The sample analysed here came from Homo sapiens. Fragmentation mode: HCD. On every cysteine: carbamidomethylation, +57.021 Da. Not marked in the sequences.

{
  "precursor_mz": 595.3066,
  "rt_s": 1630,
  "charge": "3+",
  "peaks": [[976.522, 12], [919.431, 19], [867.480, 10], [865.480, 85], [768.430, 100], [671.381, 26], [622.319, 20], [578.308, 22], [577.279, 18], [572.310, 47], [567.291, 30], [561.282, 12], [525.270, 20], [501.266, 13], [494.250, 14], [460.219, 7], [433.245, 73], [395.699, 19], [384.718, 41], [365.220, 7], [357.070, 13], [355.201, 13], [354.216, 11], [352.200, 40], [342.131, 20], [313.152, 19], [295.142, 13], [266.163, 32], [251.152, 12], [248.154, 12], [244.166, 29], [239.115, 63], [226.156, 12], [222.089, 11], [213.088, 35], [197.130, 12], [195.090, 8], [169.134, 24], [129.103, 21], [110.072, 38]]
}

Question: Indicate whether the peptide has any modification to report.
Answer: No modifications to list.

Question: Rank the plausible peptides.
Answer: HKPTNPDEPPVAEQPK
Confidence: firm

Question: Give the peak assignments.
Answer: y7 (768.430), y8 (865.480), y8++ (433.245), y5 (572.310), y7++ (384.718), immonium H (110.072), internal PD (213.088), b2 (266.163), y2 (244.166), y6 (671.381), internal PV-CO (169.134), b5 (578.308), y1-H2O (129.103), internal PDE (342.131), internal PPVAEQ (622.319), internal PVAEQ (525.270), b8 (919.431), internal PTN (313.152), b7++ (395.699), internal PTN-H2O (295.142), y3-NH3 (355.201), y4 (501.266), internal PV (197.130), y9-H2O (976.522), b2-H2O (248.154), b5-NH3 (561.282), y2-H2O (226.156), y3-H2O (354.216), internal PPVA (365.220), b8++ (460.219)